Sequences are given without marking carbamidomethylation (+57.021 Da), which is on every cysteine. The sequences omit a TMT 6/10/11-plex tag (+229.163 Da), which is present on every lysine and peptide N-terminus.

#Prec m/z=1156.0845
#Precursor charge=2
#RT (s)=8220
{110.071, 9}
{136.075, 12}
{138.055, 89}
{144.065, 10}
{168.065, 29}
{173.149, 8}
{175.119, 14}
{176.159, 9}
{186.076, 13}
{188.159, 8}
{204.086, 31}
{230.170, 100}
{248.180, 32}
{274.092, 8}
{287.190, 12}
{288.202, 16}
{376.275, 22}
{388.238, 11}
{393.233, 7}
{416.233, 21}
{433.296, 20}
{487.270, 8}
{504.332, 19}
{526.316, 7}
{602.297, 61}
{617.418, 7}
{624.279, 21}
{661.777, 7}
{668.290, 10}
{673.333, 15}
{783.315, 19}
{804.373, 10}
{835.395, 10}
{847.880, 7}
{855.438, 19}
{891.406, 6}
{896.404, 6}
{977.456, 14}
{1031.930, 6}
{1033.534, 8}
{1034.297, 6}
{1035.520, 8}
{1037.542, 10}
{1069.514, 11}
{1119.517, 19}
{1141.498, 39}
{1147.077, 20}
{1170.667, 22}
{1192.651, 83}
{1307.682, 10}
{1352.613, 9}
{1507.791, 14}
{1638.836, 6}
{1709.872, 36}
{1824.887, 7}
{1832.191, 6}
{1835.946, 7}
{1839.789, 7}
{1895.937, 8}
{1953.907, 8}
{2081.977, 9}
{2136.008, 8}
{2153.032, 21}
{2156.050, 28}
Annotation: 136.08 immonium Y, 230.17 intact tag, 287.19 b1+, 376.28 y1+, 388.24 a2+, 416.23 b2+, 433.30 y2+, 487.27 b3+, 504.33 y3+, 602.30 b4+, 617.42 y4+, 673.33 b5+, 804.37 b6+, 855.44 y14++, 891.41 b7+, 1141.50 b9+, 1147.08 precursor-H2O++, 1170.67 y9+, 1307.68 y10+, 1507.79 y12+, 1638.84 y13+, 1709.87 y14+, 1824.89 y15+, 1895.94 y16+
Interpretation: GEADAMSLDGGYLYIAGK, carrying a sodium ion in place of a proton (+21.982 Da) at an undetermined site
Match probability: 90%
Source protein: Serotransferrin (TF, Q29443); Protein positions: 406-423

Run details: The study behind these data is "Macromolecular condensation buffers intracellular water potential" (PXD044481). Taxonomy: Mus musculus. Sample conditions: material: primary lung fibroblasts; tmt channels: control, hypoosmotic, hyperosmotic, low temperature, high temperature (duplicates) mixed in one run. The digesting enzyme was trypsin. Fragmentation by HCD; spectra measured on Q Exactive.